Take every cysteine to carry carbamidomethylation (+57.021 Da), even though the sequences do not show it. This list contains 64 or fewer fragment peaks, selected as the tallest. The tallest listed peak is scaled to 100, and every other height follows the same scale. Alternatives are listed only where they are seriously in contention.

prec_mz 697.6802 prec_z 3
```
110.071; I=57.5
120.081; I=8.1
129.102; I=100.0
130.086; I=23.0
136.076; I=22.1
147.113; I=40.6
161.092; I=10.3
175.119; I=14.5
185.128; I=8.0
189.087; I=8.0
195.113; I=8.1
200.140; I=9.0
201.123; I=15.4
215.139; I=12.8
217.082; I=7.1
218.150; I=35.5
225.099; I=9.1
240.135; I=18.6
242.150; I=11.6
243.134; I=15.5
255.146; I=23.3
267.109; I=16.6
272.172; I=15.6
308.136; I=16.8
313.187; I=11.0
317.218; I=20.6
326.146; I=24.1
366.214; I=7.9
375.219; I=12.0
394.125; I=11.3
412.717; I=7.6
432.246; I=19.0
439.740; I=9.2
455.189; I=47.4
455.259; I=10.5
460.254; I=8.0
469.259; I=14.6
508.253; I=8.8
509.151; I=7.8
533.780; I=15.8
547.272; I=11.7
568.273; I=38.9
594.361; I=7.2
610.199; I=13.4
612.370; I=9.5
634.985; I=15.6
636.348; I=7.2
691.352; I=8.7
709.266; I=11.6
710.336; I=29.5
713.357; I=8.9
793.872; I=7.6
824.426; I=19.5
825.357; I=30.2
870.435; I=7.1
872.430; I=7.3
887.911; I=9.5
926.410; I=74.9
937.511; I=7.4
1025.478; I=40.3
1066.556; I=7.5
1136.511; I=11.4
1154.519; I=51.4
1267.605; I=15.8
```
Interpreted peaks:
ion	m/z
y1 +K	147.113
y2 +A	218.150
y3 +V	317.218
y4 +D	432.246
y5 +D	547.272
y6 +Y	710.336
y7 +D	825.357
y8 +T	926.410
y9 +V	1025.478
y10 +E	1154.519
y11 +I	1267.605
y16 3+	634.985
b2 +TS	189.087
b3 +H	326.146
b4 +E	455.189
b5 +I	568.273
b7 +QK	824.426
b7 2+	412.717
b8 +I	937.511
b8 2+	469.259
b9 +E	1066.556
b9 2+	533.780
b12 2+ +VTD	691.352
b15 2+ +YDD	887.911
y1-H2O	129.102
y1-NH3	130.086
y2-H2O	200.140
y2-NH3	201.123
y10-H2O	1136.511
b3-H2O	308.136
b8-H2O 2+	460.254
a2	161.092
internal EI-CO	215.139
internal TD	217.082
internal SH	225.099
internal IQ	242.150
internal EI	243.134
internal HE	267.109
internal DYD	394.125
internal HEIQ	508.253
internal DYDD	509.151
H immonium	110.071
Y immonium	136.076
Possible sequences:
1) TSHEIQKIEVTDYDDVAK | near certain, 99%
Mods: none | Calculated monoisotopic mass: 2090.0168 Da | Precursor error: +1.0 ppm | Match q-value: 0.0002 | Observed mass: 2090.019 Da | Stretches of unproven order: T1-S2, Q6-K7

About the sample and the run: Digestion of the proteins employed trypsin. Setup: Orbitrap Exploris 480, HCD.